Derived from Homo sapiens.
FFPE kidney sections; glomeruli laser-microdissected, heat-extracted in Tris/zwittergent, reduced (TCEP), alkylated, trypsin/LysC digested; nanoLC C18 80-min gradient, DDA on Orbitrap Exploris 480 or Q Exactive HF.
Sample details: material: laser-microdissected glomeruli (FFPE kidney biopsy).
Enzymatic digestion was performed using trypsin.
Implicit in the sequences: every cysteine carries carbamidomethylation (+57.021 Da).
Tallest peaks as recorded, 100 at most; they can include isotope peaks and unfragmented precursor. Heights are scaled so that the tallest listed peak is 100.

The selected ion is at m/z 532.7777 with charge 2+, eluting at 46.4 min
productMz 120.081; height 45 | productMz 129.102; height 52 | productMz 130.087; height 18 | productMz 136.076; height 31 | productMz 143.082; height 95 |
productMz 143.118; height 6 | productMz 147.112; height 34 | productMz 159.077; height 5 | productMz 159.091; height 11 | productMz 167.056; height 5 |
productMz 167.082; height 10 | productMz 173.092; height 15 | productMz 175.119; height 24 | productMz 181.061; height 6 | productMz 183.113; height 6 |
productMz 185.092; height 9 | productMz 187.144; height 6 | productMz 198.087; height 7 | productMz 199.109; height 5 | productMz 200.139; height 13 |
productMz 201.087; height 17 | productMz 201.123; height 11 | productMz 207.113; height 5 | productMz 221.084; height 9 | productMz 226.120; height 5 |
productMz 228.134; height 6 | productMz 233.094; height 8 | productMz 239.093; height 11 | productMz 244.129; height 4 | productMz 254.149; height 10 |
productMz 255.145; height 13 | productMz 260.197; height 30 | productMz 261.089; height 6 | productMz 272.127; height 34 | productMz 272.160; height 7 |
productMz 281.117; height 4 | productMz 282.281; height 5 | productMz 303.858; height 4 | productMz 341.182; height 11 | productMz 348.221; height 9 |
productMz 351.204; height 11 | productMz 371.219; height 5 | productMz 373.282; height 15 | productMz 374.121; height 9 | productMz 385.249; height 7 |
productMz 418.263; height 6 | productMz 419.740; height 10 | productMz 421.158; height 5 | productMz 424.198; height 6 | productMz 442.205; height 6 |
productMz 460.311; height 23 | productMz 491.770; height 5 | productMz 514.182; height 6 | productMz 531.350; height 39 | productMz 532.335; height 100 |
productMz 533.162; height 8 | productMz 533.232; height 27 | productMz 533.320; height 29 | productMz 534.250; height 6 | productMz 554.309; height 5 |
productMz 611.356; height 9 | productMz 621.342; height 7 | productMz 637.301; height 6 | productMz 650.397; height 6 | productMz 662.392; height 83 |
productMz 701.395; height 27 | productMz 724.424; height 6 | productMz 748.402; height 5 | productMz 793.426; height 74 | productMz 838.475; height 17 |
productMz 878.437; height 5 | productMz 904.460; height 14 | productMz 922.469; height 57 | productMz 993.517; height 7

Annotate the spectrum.
* 129.102 = y1-H2O
* 130.087 = y1-NH3
* 143.082 = b2
* 147.112 = y1
* 159.077 = internal AS
* 173.092 = internal AE-CO
* 183.113 = internal SL-H2O
* 201.087 = internal AE
* 201.123 = internal SL
* 233.094 = internal EM-CO
* 244.129 = a3
* 254.149 = internal ASL-H2O
* 260.197 = y2
* 261.089 = internal EM
* 272.127 = b3
* 272.160 = internal ASL
* 373.282 = y3
* 421.158 = internal MMAS
* 460.311 = y4
* 662.392 = y6
* 793.426 = y7
* 904.460 = y8-H2O
* 922.469 = y8
* 993.517 = y9

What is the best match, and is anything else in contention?
AAEMMASLLK
ID confidence: 0.99
Alternative assignments: none

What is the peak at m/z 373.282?
It is y3 at m/z 373.282: the last 3 residues (LLK), charge 1+.

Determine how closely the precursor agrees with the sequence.
The error is +0.2 ppm, given a calculated m/z of 532.7776.

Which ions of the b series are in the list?
b2 and b3.